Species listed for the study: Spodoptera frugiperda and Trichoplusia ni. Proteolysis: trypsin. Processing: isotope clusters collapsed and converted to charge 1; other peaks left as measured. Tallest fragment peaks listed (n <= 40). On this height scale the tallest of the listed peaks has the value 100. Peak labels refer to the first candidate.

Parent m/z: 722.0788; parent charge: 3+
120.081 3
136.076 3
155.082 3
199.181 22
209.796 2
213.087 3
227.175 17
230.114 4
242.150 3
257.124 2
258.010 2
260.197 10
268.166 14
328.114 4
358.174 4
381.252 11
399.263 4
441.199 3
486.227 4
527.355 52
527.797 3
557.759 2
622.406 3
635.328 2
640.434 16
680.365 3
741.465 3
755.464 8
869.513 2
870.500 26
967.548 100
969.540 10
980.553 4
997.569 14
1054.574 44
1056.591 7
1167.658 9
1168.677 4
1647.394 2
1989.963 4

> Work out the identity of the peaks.
155.082 internal PG; 199.181 a2; 213.087 internal PD; 227.175 b2; 230.114 internal QT; 242.150 internal LQ; 257.124 internal QQ; 260.197 y2; 268.166 internal LPG; 328.114 internal PDD; 358.174 internal QTQ; 381.252 b4-H2O; 399.263 b4; 441.199 internal PDDL; 527.355 y5; 527.797 y10 2+; 640.434 y6; 741.465 b7; 755.464 y7; 869.513 b8; 870.500 y8; 967.548 y9; 969.540 y18 2+; 980.553 b9-NH3; 997.569 b9; 1054.574 y10; 1167.658 y11

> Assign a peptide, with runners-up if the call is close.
{"LLATLQTQQISPDDLPGILK": 0.99}

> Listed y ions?
y2, y5, y6, y7, y8, y9, y10, y11 and y18.

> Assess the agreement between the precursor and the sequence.
Theory gives m/z 722.0790; the error is then -0.2 ppm.

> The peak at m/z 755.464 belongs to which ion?
The m/z 755.464 peak is y7, meaning the last 7 residues (DLPGILK), charge 1+.

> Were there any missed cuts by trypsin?
Missed sites: 0.